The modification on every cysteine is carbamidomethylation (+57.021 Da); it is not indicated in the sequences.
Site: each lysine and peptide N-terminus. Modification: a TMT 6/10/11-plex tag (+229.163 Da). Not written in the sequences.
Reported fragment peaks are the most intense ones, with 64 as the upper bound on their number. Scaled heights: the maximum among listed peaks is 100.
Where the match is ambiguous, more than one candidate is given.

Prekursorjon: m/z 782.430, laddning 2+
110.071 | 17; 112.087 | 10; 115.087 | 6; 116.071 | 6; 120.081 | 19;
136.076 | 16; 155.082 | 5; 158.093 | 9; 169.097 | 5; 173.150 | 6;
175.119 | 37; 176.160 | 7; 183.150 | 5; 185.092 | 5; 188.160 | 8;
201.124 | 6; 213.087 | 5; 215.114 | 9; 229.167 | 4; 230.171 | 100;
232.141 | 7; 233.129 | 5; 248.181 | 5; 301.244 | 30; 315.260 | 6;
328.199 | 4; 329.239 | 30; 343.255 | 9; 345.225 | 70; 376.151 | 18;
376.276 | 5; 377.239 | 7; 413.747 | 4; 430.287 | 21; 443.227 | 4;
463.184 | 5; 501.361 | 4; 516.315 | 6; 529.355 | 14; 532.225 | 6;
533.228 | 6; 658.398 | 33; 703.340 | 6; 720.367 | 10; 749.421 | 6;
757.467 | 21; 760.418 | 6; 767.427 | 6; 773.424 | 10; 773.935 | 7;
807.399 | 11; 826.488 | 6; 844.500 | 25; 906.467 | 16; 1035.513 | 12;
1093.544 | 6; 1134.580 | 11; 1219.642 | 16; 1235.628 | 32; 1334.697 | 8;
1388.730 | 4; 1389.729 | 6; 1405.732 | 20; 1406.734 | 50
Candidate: VTVEVSPYDLGR
Confidence: 0.99
PTMs: only the fixed ones
Cleavages seen: 9 of 11
Protein match: Translation initiation factor IF-1 (SEB0016, Q935Y0)
Fragment annotation:
  175.119 y1 +R
  232.141 y2 +G
  345.225 y3 +L
  720.367 y6 +PYD
  807.399 y7 +S
  906.467 y8 +V
  1035.513 y9 +E
  1134.580 y10 +V
  1235.628 y11 +T
  329.239 b1 +V
  430.287 b2 +T
  529.355 b3 +V
  658.398 b4 +E
  757.467 b5 +V
  844.500 b6 +S
  1219.642 b9 +PYD
  158.093 y1-NH3
  215.114 y2-NH3
  328.199 y3-NH3
  443.227 y4-NH3
  703.340 y6-NH3
  826.488 b6-H2O
  301.244 a1
  501.361 a3
  773.424 parent-H2O 2+
  185.092 int SP
  201.124 int TV
  376.151 int PYD
  463.184 int SPYD
  112.087 Imm-R-NH3
  136.076 Imm-Y
  230.171 intact tag
  773.935 parent-H2O 2+ isotope

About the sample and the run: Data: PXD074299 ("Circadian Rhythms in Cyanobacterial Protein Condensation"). This sample is of Synechococcus elongatus PCC 7942 = FACHB-805 origin. Experimental condition: strain: PCC 7942; time: dawn; extract: insoluble pellet fraction. Digested with trypsin. Acquisition details: instrument Orbitrap Fusion Lumos, fragmentation HCD.